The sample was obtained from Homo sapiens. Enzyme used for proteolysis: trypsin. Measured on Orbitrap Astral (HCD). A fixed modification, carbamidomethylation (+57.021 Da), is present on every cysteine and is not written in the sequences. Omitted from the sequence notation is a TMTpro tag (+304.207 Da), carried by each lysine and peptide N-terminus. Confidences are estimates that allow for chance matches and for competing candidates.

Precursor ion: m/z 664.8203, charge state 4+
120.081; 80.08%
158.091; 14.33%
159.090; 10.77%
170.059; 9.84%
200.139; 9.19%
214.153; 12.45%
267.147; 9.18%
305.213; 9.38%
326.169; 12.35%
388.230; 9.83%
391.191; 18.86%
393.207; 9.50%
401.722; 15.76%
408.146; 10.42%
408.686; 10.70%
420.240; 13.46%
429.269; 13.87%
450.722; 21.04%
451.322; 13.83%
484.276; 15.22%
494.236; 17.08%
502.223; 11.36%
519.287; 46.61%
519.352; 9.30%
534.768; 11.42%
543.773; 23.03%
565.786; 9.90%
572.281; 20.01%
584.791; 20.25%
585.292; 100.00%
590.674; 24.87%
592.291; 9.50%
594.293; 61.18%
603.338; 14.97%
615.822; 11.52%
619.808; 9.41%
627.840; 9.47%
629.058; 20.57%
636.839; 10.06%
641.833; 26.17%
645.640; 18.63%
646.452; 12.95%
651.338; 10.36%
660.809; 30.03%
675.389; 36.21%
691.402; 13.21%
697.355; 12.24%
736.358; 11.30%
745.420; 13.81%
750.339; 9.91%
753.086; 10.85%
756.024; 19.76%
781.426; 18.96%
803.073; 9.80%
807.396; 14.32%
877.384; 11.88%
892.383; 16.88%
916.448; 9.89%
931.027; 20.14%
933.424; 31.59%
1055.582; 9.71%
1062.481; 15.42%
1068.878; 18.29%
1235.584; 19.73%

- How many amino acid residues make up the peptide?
  19 amino acid residues.

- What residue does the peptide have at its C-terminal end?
  Arginine, R.

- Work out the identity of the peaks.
  585.292 (b8-18^2) | 120.081 (F immonium) | 594.293 (b8^2) | 933.424 (y7) | 641.833 (b9-18^2) | 543.773 (b7^2) | 450.722 (b5^2) | 391.191 (y3) | 494.236 (b6^2) | 158.091 (y1-17) | 420.240 (b1) | 534.768 (b7-18^2) | 502.223 (y4-17) | 159.090 (W immonium) | 393.207 (b4^2) | 305.213 (intact tag)

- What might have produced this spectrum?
  DVHEDSVTIFFENNWQSER
Estimated probability: 99%
Runners-up: none close

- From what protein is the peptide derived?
  RNA-binding protein FXR2 (FXR2, P51116), residues 32 to 50.